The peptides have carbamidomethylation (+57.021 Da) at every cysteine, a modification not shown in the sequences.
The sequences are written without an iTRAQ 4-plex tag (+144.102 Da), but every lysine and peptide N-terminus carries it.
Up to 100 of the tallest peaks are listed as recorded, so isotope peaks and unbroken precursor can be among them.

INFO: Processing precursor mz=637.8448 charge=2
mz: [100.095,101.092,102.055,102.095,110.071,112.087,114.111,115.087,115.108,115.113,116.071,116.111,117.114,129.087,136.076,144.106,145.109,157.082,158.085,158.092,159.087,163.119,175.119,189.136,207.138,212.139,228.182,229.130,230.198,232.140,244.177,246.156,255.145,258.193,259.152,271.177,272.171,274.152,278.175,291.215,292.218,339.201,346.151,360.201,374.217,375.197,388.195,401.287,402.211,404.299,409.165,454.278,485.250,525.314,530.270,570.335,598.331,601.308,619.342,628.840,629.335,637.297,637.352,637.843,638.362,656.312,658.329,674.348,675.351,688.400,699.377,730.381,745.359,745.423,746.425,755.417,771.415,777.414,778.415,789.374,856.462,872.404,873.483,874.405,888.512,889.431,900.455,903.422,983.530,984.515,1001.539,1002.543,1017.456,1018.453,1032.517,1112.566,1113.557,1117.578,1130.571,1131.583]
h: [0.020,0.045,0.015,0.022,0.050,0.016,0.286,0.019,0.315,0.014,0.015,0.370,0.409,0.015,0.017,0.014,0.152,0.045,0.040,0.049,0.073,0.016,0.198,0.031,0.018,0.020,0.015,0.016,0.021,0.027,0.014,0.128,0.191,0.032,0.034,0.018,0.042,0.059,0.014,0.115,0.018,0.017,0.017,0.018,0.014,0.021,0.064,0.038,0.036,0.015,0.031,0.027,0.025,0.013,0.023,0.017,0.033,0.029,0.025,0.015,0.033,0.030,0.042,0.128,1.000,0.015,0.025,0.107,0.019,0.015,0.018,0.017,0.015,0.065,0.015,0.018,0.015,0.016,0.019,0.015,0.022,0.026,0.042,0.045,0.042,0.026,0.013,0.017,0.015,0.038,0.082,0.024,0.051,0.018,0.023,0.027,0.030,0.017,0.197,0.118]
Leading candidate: EQQGSAELLR 0.99
Mass error: +0.2 ppm; Share of listed intensity explained: 45%; Backbone bonds with an ion: 7 of 9; Taxon: Mus musculus; Neutral mass: 1273.675 Da
Matched peaks: E immonium 102.055, R-NH3 immonium 112.087, tag reporter 114.111, tag reporter 115.108, tag reporter 115.113, tag reporter 116.111, tag reporter 117.114, whole tag 145.109, y1-NH3 158.092, y1 175.119, a1 246.156, y2-NH3 271.177, b1 274.152, a2 374.217, y3 401.287, b2 402.211, b3 530.270, precursor-H2O^2+ 628.840, precursor-NH3^2+ 629.335, precursor^2+ 637.843, b5-H2O 656.312, y6 688.400, b6 745.359, y7 745.423, y7 iso1 746.425, y8 873.483, b7 874.405, y9-H2O 983.530, y9-NH3 984.515, y9 1001.539, y9 iso1 1002.543

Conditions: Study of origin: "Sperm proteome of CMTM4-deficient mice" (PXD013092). Origin (species): Mus musculus. Protease used: trypsin. Spectra were acquired on Q Exactive.